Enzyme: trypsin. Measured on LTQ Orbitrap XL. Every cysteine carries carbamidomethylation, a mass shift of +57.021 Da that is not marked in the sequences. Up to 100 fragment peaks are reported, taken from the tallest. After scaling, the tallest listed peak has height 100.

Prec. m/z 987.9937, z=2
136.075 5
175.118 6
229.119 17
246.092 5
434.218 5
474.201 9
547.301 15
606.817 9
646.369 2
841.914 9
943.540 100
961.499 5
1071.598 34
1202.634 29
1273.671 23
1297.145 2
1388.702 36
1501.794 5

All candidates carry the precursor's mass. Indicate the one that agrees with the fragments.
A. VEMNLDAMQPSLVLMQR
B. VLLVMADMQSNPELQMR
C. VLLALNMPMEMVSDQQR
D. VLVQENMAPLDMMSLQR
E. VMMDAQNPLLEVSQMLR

Answer: A
Matching the b and y ions to the spectrum gives 12 for A, 3 for B, 1 for C, 1 for D and 2 for E.

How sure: 99%
Annotation: 943.54 -> y8, 1388.70 -> y12, 1071.60 -> y9, 1202.63 -> y10, 1273.67 -> y11, 229.12 -> b2, 547.30 -> y4, 474.20 -> b4, 175.12 -> y1, 434.22 -> y3, 1501.79 -> y13, 246.09 -> internal-MN, 646.37 -> y5